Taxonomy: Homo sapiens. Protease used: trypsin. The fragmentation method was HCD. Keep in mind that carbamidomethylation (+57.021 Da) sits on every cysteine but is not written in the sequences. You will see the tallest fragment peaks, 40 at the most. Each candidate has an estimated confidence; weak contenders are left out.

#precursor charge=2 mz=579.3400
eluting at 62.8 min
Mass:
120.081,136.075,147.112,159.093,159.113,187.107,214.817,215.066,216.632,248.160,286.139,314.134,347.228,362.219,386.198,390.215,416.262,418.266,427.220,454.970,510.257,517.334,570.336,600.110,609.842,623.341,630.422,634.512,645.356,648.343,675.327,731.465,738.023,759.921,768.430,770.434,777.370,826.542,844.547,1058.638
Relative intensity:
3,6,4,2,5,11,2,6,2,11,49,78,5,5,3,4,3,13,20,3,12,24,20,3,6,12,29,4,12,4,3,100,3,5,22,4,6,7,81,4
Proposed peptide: (ac)-GDVLTIVAVTK
Reliability: firm, 99%
Modifications: acetylation on the N-terminus | Precursor mass error: -4.2 ppm | Explained intensity: 80% | Bonds covered: 10 of 10 | Protein: Tyrosine-protein kinase CSK (CSK, P41240) | Residues: 33-43 | Taxon: Homo sapiens | Observed mass: 1156.665 Da
Marked peaks: 147.112 -> y1 | 248.160 -> y2 | 347.228 -> y3 | 418.266 -> y4 | 517.334 -> y5 | 630.422 -> y6 | 731.465 -> y7 | 844.547 -> y8 | 1058.638 -> y10 | 215.066 -> b2 | 314.134 -> b3 | 427.220 -> b4 | 826.542 -> y8-H2O | 510.257 -> b5-H2O | 623.341 -> b6-H2O | 286.139 -> a3 | 570.336 -> parent-H2O²⁺